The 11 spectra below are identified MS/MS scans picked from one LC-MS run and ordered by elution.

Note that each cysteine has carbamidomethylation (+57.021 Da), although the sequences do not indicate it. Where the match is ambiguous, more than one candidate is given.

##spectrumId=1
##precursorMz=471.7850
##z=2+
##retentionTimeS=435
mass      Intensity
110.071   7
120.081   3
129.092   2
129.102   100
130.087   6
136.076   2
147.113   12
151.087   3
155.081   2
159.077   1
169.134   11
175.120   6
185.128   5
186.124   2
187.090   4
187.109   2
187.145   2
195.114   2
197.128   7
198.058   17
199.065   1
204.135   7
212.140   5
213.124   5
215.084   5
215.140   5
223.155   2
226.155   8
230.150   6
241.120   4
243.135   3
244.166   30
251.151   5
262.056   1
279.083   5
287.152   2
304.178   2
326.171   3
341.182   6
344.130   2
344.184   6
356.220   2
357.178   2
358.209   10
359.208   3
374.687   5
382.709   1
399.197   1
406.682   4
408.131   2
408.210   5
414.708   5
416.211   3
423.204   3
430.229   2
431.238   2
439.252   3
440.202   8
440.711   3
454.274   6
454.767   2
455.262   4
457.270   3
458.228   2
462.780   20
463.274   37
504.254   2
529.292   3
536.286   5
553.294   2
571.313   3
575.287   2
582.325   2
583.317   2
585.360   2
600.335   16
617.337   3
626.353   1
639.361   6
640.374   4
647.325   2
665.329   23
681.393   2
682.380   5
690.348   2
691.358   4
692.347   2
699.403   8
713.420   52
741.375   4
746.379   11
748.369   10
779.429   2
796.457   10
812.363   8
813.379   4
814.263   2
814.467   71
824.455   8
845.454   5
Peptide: KTLEINPK [99%]
Modified residues: none
Calculated mass: 941.5546 Da
Share of listed intensity explained: 61%
Bond coverage: 6 of 7
Order not shown by the fragments: E4-I5
Marked peaks:
129.102	y1-18
814.467	y7
713.420	y6
463.274	precursor-17^2
244.166	y2
462.780	precursor-18^2
600.335	y5
147.113	y1
358.209	y3
796.457	b7
226.155	y2-18
699.403	b6
197.128	TL-18 internal
344.184	TLE internal
230.150	b2
341.182	y3-17
130.087	y1-17
682.380	b6-17
213.124	b2-17
212.140	b2-18
215.140	TL internal
326.171	TLE-18 internal
243.135	LE internal
585.360	b5
187.145	TL-28 internal
582.325	y5-18
681.393	b6-18
357.178	EIN internal
356.220	LEI internal
779.429	b7-17
Further peaks fit a co-eluting peptide: MM[+15.9949]EIM[+15.9949]TR (2+, m/z 472.21): y1 175.120, b2 279.083, y3 423.204, y4 536.286, y5 665.329, y6 812.363

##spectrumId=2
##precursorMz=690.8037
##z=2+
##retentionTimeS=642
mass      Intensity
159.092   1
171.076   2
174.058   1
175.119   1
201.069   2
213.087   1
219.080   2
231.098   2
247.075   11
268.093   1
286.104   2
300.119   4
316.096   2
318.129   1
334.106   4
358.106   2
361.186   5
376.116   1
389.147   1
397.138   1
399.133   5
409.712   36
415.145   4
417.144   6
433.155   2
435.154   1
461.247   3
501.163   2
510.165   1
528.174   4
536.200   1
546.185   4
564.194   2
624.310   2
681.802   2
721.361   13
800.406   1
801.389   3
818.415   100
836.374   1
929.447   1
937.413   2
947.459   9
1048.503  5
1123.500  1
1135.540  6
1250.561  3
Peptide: QEWTDSGSVSER [90%]
Modified residues: none
Calculated mass: 1379.5953 Da
Share of listed intensity explained: 3%
Bond coverage: 4 of 11
Order not shown by the fragments: Q1-E2, D5-E11
Marked peaks:
681.802	precursor-18^2
937.413	y9
1123.500	y10
175.119	y1
836.374	y8
159.092	imm W
Further peaks fit a co-eluting peptide: MDSTEPPYSQAR (2+, m/z 691.31): b2 247.075, b3 334.106, b4 435.154, y4 461.247, b5 564.194, y5 624.310, y6 721.361, y7 818.415, y8 947.459, y9 1048.503, y10 1135.540, y11 1250.561

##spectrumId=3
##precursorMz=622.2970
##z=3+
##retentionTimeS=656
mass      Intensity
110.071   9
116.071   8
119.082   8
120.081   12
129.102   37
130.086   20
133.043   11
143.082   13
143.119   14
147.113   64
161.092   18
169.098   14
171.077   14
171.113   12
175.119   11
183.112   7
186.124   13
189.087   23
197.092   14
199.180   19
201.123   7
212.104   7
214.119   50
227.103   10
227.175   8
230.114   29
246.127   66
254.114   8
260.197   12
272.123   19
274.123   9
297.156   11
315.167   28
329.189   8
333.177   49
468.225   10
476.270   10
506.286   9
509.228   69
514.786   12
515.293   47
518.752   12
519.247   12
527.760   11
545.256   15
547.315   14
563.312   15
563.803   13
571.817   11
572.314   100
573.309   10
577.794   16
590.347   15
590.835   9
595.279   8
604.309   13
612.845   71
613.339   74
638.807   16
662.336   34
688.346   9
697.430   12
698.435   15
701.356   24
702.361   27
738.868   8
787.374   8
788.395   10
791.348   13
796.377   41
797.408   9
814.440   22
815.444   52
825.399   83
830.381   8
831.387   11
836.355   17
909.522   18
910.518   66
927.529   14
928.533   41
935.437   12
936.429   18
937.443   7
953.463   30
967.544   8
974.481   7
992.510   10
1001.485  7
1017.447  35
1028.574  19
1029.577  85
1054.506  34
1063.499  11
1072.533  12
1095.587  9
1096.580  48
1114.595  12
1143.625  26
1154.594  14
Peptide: CIDTVNVQVHEEHER [90%]
Modified residues: only the fixed ones
Calculated mass: 1863.8534 Da
Share of listed intensity explained: 11%
Bond coverage: 8 of 14
Order not shown by the fragments: C1-I2, N6-V7, H10-E14
Marked peaks:
246.127	a2
796.377	y13^2
836.355	y6
638.807	y10^2
935.437	y7
175.119	y1
1063.499	y8
133.043	a1
468.225	y7^2
110.071	imm H
274.123	b2
688.346	y11^2
738.868	y12^2
787.374	y13-18^2
Further peaks fit a co-eluting peptide: VNTLIRPDGEK (2+, m/z 621.35): y1 147.113, b2 214.119, b3 315.167, y3 333.177, y5 545.256, y6 701.356, y7 814.440, b8 909.522, y8 927.529, y9 1028.574, b10 1095.587

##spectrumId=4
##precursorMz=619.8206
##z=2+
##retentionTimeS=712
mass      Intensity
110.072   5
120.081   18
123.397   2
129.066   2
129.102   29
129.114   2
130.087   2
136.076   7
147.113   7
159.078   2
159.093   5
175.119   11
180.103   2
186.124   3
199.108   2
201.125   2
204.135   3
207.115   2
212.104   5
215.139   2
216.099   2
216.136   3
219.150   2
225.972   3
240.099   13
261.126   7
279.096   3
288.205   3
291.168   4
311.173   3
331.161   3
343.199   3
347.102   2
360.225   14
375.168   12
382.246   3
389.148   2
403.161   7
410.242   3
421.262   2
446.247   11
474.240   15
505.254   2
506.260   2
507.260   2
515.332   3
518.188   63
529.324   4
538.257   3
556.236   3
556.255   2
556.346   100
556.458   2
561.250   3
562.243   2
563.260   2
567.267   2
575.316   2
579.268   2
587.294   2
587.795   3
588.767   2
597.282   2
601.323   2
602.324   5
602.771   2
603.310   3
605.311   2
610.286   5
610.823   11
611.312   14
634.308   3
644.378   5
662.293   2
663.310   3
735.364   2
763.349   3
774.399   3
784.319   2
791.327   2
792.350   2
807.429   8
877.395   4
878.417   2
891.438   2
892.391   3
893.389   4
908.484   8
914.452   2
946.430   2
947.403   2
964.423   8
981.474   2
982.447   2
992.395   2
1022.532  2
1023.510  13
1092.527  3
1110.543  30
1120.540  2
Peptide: KSDTYELQVR [99%]
Modified residues: none
Calculated mass: 1237.6303 Da
Share of listed intensity explained: 20%
Bond coverage: 7 of 9
Order not shown by the fragments: L7-V9
Marked peaks:
1110.543	y9
611.312	precursor-17^2
1023.510	y8
175.119	y1
610.823	precursor-18^2
908.484	y7
807.429	y6
136.076	imm Y
644.378	y5
331.161	b3
216.136	b2
1092.527	y9-18
515.332	y4
199.108	b2-17
129.114	imm R

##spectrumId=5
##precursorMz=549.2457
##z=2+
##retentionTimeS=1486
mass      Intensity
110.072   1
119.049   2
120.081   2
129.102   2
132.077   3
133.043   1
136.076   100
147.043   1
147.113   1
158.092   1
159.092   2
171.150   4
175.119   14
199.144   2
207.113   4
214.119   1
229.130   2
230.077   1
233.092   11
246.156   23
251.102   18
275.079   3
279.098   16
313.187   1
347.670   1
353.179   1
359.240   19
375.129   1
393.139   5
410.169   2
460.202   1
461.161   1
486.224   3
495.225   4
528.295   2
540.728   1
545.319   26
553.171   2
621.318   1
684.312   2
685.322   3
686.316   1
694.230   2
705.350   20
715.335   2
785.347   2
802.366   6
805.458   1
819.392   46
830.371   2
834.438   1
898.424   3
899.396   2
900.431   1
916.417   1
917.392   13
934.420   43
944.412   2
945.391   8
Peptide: YDNCWLAR [99%]
Modified residues: only the fixed ones
Calculated mass: 1096.4760 Da
Share of listed intensity explained: 83%
Bond coverage: 7 of 7
Order not shown by the fragments: none
Marked peaks:
136.076	imm Y
819.392	y6
934.420	y7
545.319	y4
246.156	y2
705.350	y5
359.240	y3
251.102	a2
279.098	b2
175.119	y1
917.392	y7-17
802.366	y6-17
393.139	b3
275.079	NC internal
159.092	imm W
553.171	b4
528.295	y4-17
229.130	y2-17
916.417	y7-18
375.129	b3-18
158.092	y1-17
230.077	DN internal
133.043	imm C(cam)
461.161	NCW internal
460.202	CWL internal
353.179	y5^2
540.728	precursor-17^2

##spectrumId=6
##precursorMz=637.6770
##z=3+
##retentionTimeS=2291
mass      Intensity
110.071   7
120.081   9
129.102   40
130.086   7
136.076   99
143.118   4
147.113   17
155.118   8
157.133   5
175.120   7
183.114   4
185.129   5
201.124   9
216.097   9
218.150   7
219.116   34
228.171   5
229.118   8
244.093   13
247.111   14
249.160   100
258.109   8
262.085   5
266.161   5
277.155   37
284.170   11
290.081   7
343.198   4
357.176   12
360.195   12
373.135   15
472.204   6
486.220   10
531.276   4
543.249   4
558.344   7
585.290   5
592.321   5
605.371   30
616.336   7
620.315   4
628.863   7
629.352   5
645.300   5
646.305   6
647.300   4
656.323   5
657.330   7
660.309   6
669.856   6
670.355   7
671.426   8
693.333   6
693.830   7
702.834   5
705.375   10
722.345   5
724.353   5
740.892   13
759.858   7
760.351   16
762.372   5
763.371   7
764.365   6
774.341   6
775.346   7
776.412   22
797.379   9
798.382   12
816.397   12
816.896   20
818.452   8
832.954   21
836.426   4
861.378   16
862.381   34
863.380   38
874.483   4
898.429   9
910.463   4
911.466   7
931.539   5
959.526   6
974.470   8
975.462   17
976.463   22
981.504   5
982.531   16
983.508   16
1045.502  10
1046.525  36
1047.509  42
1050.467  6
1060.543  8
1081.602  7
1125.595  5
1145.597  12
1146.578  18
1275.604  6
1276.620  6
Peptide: M[+15.9949]VLAAAGGVNHDELVSLAK [90%]
Modified residues: oxidation on M1
Calculated mass: 1909.9931 Da
Share of listed intensity explained: 20%
Bond coverage: 9 of 18
Order not shown by the fragments: M1-V2, G7-V9, N10-H11, D12-L17
Marked peaks:
129.102	y1-18
219.116	a2
776.412	y16^2
832.954	y17^2
147.113	y1
247.111	b2
740.892	y15^2
360.195	b3
705.375	y14^2
201.124	y2-17
616.336	precursor-64^3
130.086	y1-17
218.150	y2
110.071	imm H
670.355	y13^2 M+1
669.856	y13^2
1125.595	y10
874.483	y8
183.114	b2-64

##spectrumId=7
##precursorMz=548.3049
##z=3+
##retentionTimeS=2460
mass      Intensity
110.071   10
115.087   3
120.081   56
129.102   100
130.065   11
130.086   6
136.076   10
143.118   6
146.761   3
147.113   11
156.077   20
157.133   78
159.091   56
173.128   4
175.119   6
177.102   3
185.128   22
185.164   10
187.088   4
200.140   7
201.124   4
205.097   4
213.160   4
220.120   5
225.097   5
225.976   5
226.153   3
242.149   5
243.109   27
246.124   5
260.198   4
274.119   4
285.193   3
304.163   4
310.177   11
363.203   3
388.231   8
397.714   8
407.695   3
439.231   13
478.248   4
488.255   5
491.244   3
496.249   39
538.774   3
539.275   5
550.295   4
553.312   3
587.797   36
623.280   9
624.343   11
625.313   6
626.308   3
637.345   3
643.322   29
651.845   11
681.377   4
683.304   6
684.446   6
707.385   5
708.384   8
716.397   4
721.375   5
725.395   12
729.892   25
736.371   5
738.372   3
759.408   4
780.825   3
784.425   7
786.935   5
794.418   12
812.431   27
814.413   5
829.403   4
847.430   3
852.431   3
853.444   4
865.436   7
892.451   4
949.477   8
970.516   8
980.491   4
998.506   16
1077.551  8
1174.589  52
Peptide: ALGVKPPQNLWEYK [95%]
Modified residues: none
Calculated mass: 1641.8879 Da
Share of listed intensity explained: 49%
Bond coverage: 10 of 13
Order not shown by the fragments: A1-L2, L10-E12
Marked peaks:
129.102	y1-18
157.133	a2
159.091	imm W
1174.589	y9
587.797	y9^2
643.322	y10-17^2
729.892	y12^2
185.128	b2
651.845	y10^2
310.177	y2
147.113	y1
136.076	imm Y
1077.551	y8
130.086	y1-17
539.275	y8^2
721.375	y12-17^2
242.149	b3
980.491	y7
852.431	y6
738.372	y5
285.193	GVK internal
226.153	b5-18^2

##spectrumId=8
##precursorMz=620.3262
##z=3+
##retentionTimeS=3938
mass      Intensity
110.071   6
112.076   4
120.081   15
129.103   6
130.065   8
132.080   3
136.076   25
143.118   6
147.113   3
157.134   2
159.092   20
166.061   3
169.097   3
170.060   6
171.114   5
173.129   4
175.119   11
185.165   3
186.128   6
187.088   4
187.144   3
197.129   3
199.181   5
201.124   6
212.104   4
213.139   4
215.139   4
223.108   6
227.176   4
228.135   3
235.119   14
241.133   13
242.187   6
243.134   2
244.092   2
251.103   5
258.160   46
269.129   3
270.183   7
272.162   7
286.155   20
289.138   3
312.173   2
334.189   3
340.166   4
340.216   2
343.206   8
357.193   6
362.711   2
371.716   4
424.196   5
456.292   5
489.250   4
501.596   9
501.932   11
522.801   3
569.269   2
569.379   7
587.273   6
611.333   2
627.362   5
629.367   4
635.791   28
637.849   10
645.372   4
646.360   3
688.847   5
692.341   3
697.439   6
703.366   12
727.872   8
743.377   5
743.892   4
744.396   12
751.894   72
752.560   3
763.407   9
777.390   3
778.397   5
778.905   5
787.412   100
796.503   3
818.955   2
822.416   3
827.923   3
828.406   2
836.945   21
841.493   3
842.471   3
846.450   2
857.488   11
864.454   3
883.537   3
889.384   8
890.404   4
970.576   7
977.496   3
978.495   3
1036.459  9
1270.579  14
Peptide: WVAPMTEELFNLRPR [99%]
Modified residues: none
Calculated mass: 1857.9560 Da
Share of listed intensity explained: 48%
Bond coverage: 7 of 14
Order not shown by the fragments: T6-E7, E8-P14
Marked peaks:
787.412	y13^2
751.894	y12^2
258.160	a2
836.945	y14^2
159.092	imm W
286.155	b2
120.081	imm F
703.366	y11^2
175.119	y1
501.932	y12^3 M+1
637.849	y10^2
501.596	y12^3
143.118	VA-28 internal
357.193	b3
743.377	y12-17^2
778.905	y13-17^2
171.114	VA internal
215.139	EL-28 internal
228.135	NL internal
169.097	AP internal
522.801	y8^2
243.134	EL internal

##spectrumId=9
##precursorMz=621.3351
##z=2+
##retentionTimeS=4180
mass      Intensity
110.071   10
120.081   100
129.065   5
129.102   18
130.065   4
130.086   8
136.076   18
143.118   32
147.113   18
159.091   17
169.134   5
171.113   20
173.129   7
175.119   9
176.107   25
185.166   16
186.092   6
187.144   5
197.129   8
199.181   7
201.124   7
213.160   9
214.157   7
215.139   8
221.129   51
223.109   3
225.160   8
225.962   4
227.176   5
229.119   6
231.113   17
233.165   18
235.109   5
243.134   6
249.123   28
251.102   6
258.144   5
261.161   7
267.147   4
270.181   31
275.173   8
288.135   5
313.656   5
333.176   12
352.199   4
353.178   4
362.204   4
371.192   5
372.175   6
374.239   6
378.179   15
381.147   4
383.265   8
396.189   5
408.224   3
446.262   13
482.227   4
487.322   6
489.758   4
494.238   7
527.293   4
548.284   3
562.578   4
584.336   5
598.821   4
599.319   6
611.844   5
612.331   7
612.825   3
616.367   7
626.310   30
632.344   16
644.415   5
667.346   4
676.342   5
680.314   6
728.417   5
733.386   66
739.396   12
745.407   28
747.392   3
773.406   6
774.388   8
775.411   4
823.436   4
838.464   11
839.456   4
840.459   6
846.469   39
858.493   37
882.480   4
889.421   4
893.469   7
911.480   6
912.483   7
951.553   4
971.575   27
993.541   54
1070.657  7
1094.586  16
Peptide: FTFITWIGEK [99%]
Modified residues: none
Calculated mass: 1240.6492 Da
Share of listed intensity explained: 48%
Bond coverage: 8 of 9
Order not shown by the fragments: G8-E9
Marked peaks:
120.081	imm F
733.386	y6
993.541	y8
221.129	a2
846.469	y7
249.123	b2
233.165	FI-28 internal
129.102	y1-18
147.113	y1
231.113	b2-18
159.091	imm W
632.344	y5
1094.586	y9
378.179	b3-18
446.262	y4
333.176	y3
215.139	IT internal
197.129	IT-18 internal
130.086	y1-17
261.161	FI internal
612.331	precursor-18^2
288.135	TW internal
396.189	b3
187.144	IT-28 internal
258.144	y2-18
362.204	TFI internal
612.825	precursor-17^2
548.284	FITW internal
Further peaks fit a co-eluting peptide: GIVLLEELVQK (2+, m/z 620.88): b2 171.113, b3 270.181, y2 275.173, y3 374.239, b4 383.265, y4 487.322, y5 616.367, y6 745.407, y7 858.493, y8 971.575

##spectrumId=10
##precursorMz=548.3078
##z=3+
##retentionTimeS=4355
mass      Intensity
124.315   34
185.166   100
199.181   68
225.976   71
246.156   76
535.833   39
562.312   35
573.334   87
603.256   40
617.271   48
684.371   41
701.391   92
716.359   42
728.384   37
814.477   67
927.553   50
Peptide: VIDSSDVIIQVLDAR [90%]
Modified residues: none
Calculated mass: 1641.8938 Da
Share of listed intensity explained: 61%
Bond coverage: 6 of 14
Order not shown by the fragments: V1-D6, V11-D13, A14-R15
Marked peaks:
185.166	a2
701.391	y6
573.334	y5
246.156	y2
814.477	y7
927.553	y8
617.271	b6
684.371	y6-17

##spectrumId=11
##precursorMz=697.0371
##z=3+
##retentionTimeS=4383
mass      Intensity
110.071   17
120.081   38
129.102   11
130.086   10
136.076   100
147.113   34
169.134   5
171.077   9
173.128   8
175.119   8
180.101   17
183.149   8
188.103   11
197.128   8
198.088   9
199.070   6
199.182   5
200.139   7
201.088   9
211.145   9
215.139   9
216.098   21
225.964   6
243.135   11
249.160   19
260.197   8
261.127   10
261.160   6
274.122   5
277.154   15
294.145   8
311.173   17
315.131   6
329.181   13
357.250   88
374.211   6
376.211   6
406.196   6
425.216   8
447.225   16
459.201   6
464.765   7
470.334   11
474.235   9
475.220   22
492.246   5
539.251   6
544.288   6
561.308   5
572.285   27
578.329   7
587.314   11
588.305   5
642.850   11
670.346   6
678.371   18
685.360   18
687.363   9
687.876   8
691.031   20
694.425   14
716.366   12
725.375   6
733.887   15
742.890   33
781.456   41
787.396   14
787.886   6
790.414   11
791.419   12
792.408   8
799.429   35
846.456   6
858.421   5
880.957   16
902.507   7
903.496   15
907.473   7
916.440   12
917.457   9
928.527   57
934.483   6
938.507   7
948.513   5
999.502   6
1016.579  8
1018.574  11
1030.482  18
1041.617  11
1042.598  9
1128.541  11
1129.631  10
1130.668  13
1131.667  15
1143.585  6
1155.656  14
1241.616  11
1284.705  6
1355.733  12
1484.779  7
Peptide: QSLYLEAENLFSSHIPLK [99%]
Modified residues: none
Calculated mass: 2088.0892 Da
Share of listed intensity explained: 70%
Bond coverage: 15 of 17
Order not shown by the fragments: Q1-S2, S13-H14
Marked peaks:
136.076	imm Y
357.250	y3
928.527	y8
781.456	y7
120.081	imm F
799.429	y14^2
147.113	y1
742.890	y13^2
475.220	b4-17
216.098	b2
691.031	precursor-18^3
249.160	LY-28 internal
678.371	y12^2
1030.482	b9-18
110.071	imm H
311.173	b3-18
880.957	y15^2
277.154	LY internal
733.887	y13-18^2
787.396	b7-18
694.425	y6
1155.656	y10
329.181	b3
916.440	b8-18
716.366	b6-18
1355.733	y12
642.850	y11^2
1041.617	y9
587.314	b5-18
188.103	a2
243.135	LE internal
470.334	y4
129.102	y1-18
130.086	y1-17
198.088	b2-18
211.145	IP internal
201.088	EA internal
215.139	LE-28 internal
474.235	b4-18
183.149	IP-28 internal
425.216	SSHI internal
260.197	y2
1484.779	y13
464.765	y8^2
578.329	y10^2
315.131	AEN internal
1284.705	y11
199.070	b2-17
261.160	LF internal
459.201	FSSH internal
406.196	YLE internal
492.246	b4
858.421	b15-17^2
588.305	b5-17

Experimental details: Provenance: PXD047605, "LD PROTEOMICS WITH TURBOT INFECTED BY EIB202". Sample source (organism): Scophthalmus maximus. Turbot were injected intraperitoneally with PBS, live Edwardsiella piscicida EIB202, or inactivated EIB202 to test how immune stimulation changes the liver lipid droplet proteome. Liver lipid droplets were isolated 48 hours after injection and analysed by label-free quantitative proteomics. Sample details: material: liver lipid droplets; time: 48 hours post-injection; treatment: PBS injection (control). Enzyme used for proteolysis: trypsin. Spectra from Q Exactive HF, fragmentation method HCD.